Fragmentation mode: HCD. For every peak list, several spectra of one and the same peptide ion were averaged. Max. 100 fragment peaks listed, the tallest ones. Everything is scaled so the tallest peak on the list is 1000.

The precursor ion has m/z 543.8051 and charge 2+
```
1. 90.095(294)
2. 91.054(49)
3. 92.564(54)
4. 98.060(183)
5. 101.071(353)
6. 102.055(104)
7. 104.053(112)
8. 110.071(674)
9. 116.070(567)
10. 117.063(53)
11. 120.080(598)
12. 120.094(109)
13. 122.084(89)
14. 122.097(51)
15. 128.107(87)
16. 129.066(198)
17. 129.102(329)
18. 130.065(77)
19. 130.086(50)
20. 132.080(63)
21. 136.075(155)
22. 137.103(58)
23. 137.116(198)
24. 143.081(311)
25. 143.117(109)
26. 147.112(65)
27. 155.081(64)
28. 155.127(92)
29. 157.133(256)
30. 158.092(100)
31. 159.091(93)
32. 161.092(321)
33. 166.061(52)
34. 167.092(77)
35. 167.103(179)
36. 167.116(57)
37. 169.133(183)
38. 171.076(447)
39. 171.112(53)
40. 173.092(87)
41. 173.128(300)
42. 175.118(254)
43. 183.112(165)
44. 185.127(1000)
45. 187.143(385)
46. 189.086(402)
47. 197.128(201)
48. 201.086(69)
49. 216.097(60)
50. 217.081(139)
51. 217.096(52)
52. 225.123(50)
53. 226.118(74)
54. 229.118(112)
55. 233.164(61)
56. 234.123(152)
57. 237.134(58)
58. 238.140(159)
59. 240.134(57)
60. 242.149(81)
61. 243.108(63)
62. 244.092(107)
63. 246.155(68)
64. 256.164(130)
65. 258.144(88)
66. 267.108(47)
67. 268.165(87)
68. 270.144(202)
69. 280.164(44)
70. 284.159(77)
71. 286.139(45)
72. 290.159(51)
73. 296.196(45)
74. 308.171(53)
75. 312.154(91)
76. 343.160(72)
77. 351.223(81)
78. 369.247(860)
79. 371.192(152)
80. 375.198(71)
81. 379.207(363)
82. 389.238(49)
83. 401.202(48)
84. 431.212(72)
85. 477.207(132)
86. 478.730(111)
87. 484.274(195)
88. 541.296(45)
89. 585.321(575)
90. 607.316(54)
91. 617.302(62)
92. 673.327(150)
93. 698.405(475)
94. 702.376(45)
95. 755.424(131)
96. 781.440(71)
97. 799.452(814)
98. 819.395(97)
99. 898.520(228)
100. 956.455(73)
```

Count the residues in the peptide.
Residues: 10.

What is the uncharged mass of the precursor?
In daltons, 1085.596, from (m/z − 1.00728) × 2.

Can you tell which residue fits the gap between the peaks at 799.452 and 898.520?
The observed gap, 99.068, agrees with the residue mass of valine (V), 99.068.

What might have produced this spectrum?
{"STVTITDLAR(+10.01)": "99%"}

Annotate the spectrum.
185.127 → y1
369.247 → y3
799.452 → y7
585.321 → y5
698.405 → y6
171.076 → b2-H2O
189.086 → b2
161.092 → a2
898.520 → y8
270.144 → b3-H2O
484.274 → y4
371.192 → b4-H2O
256.164 → y2
284.159 → y5-H2O++
431.212 → int(TITD)
781.440 → y7-H2O
167.116 → y1-H2O
401.202 → int(TDLA)

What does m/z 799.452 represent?
For m/z 799.452, the assignment is y7: the last 7 residues (TITDLAR), charge 1+.

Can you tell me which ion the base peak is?
m/z 185.127 is labelled y1, which refers to the last residue (R), charge 1+.

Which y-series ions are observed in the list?
y1, y2, y3, y4, y5, y6, y7 and y8.